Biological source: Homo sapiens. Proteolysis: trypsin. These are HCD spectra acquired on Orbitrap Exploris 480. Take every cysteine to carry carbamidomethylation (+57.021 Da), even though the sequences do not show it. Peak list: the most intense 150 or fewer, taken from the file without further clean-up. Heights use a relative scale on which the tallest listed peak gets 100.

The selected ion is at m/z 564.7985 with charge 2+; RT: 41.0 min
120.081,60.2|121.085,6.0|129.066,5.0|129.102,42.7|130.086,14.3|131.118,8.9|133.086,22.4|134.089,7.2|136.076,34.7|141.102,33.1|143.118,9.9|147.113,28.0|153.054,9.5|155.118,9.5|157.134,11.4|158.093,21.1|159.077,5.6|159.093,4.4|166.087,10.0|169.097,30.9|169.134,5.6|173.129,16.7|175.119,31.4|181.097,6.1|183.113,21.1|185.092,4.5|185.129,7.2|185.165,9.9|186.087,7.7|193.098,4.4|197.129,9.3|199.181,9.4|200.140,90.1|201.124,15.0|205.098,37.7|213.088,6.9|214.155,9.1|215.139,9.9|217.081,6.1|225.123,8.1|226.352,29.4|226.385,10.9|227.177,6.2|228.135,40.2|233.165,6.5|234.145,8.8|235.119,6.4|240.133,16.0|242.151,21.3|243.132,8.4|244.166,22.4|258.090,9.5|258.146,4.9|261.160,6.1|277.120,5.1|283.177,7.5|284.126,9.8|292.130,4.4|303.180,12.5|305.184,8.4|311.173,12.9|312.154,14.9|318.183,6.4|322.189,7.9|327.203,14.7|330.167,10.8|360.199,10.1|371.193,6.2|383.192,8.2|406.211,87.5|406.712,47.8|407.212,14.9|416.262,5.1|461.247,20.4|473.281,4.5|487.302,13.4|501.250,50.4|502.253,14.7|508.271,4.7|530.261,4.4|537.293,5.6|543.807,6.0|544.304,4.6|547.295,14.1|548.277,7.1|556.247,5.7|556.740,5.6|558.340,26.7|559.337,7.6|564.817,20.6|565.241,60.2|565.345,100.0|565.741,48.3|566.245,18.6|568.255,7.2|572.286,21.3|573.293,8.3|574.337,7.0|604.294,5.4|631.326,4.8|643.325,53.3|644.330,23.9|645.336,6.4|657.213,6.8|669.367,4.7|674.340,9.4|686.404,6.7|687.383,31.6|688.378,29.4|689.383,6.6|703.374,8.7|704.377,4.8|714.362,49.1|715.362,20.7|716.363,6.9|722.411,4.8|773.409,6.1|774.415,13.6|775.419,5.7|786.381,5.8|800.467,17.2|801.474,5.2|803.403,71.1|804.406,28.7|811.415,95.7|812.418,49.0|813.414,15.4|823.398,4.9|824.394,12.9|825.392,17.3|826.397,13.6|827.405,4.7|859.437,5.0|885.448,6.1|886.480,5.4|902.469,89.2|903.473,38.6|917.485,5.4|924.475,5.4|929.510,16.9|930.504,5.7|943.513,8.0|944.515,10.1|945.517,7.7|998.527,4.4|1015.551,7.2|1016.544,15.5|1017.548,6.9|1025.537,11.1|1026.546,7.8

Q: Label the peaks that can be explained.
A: imm. F (120.081); imm. F isotope (121.085); y1-18 (129.102); y1-17 (130.086); y1 (147.113); b2 (205.098); PAA internal (240.133); y2 (244.166); PAAA internal (311.173); b3 (318.183); y8(2+) (406.211); y8(2+) isotope (406.712); y8(2+) 2nd isotope (407.212); y4 (501.250); y4 isotope (502.253); PAAAPC internal (568.255); y5 (572.286); y5 isotope (573.293); y6 (643.325); y6 isotope (644.330); y6 2nd isotope (645.336); y7 (714.362); y7 isotope (715.362); y7 2nd isotope (716.363); y8 (811.415); y8 isotope (812.418); y8 2nd isotope (813.414)

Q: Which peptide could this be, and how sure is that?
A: FGLPAAAPCPK (confident)
Another precursor seems to contribute: NLVDNITGQR (2+), giving y1 (175.119); b2 (228.135); y2 (303.180); b3 (327.203); y3 (360.199); y4 (461.247); y6 (688.378); y7 (803.403); y8 (902.469); y9 (1015.551)